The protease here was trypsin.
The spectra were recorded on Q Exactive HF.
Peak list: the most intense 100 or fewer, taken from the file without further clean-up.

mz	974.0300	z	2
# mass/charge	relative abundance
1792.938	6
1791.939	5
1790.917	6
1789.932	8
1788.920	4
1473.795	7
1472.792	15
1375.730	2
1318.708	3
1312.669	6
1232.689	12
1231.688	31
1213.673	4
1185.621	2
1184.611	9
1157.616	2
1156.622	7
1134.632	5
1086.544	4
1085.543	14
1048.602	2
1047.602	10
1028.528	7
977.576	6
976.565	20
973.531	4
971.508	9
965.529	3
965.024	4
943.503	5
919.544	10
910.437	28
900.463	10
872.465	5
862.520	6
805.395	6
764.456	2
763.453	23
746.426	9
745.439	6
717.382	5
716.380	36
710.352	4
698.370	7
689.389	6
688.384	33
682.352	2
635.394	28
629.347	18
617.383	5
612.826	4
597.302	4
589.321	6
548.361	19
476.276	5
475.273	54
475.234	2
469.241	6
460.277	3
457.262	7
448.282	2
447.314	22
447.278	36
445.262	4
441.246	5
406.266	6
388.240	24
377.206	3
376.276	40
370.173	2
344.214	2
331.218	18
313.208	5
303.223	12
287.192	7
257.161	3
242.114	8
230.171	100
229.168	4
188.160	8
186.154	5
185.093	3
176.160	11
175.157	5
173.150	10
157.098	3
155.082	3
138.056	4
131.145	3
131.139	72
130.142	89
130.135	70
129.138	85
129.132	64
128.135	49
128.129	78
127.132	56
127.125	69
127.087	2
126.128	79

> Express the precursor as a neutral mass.
1946.045 Da; that is (m/z − 1.00728) times 2.

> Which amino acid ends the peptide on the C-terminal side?
It is lysine (K).

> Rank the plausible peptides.
(+229.16)-TGSPGSPSAGGVQSTAK(+229.16)
Reliability: probable
Close rivals: none

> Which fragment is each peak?
mz,ion
126.128,tag reporter
127.087,int. PG-CO
127.125,tag reporter
127.132,tag reporter
128.129,tag reporter
128.135,tag reporter
129.132,tag reporter
129.138,tag reporter
130.135,tag reporter
130.142,tag reporter
131.139,tag reporter
131.145,tag reporter
155.082,int. PG
157.098,int. GV
185.093,int. SP
230.171,cleaved tag
242.114,int. GSP
303.223,a1
331.218,b1
370.173,int. PSAGG
376.276,y1
388.240,b2
447.278,a3
447.314,y2
448.282,a3 isotope
457.262,b3-H2O
469.241,int. PSAGGV
475.273,b3
476.276,b3 isotope
548.361,y3
617.383,y4-H2O
629.347,b5
635.394,y4
688.384,a6
689.389,a6 isotope
698.370,b6-H2O
716.380,b6
717.382,b6 isotope
745.439,y5-H2O
746.426,y5-NH3
763.453,y5
764.456,y5 isotope
862.520,y6
872.465,a8
900.463,b8
919.544,y7
943.503,a9
965.024,prec-H2O^2
965.529,prec-H2O^2 isotope
971.508,b9
976.565,y8
977.576,y8 isotope
1028.528,b10
1047.602,y9
1048.602,y9 isotope
1085.543,b11
1086.544,b11 isotope
1134.632,y10
1156.622,a12
1157.616,a12 isotope
1184.611,b12
1185.621,b12 isotope
1213.673,y11-H2O
1231.688,y11
1232.689,y11 isotope
1312.669,b13
1318.708,y12
1375.730,y13
1472.792,y14
1473.795,y14 isotope